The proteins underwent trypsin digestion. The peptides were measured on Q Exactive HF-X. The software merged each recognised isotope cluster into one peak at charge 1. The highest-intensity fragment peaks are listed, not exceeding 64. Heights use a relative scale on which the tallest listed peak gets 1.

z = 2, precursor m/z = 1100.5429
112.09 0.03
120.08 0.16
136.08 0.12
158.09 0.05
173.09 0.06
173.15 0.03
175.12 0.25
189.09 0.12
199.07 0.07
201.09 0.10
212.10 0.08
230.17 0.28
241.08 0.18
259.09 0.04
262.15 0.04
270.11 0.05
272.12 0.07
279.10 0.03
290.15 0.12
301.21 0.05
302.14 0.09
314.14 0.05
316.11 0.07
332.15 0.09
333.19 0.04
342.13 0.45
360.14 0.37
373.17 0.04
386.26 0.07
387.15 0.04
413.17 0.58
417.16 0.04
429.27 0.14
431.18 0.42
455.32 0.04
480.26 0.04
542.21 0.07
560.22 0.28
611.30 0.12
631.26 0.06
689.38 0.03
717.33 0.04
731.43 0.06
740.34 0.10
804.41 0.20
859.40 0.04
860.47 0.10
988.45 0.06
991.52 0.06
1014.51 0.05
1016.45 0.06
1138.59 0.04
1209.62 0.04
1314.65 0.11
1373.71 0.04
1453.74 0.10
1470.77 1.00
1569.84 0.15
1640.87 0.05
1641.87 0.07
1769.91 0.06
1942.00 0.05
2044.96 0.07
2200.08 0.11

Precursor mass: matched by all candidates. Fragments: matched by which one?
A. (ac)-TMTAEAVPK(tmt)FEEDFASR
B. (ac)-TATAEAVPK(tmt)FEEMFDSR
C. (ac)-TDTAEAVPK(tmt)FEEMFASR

C
In terms of matched b and y ions, the counts are 4 for A, 2 for B and 18 for C.

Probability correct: 0.99
Labelled peaks: 1470.77 -> y10, 413.17 -> b4-H2O, 342.13 -> b3-H2O, 431.18 -> b4, 360.14 -> b3, 230.17 -> intact tag, 560.22 -> b5, 175.12 -> y1, 241.08 -> b2-H2O, 120.08 -> immonium F, 1569.84 -> y11, 611.30 -> y5, 2200.08 -> precursor, 1453.74 -> y10-NH3, 201.09 -> internal-AE, 740.34 -> y6, 860.47 -> internal-PK(tmt)FEE, 302.14 -> internal-TAE, 332.15 -> a3, 542.21 -> b5-H2O, 1641.87 -> y12 M+1, 272.12 -> internal-AEA, 631.26 -> b6, 991.52 -> internal-PK(tmt)FEEM, 731.43 -> internal-PK(tmt)FE, 1769.91 -> y13, 173.09 -> internal-TA, 1016.45 -> y8, 1942.00 -> y15, 1640.87 -> y12, 158.09 -> y1-NH3, 480.26 -> y4, 417.16 -> internal-DTAE, 333.19 -> y3, 259.09 -> b2, 1373.71 -> y9, 262.15 -> y2, 373.17 -> internal-TAEA, 455.32 -> internal-PK(tmt), 112.09 -> immonium R-NH3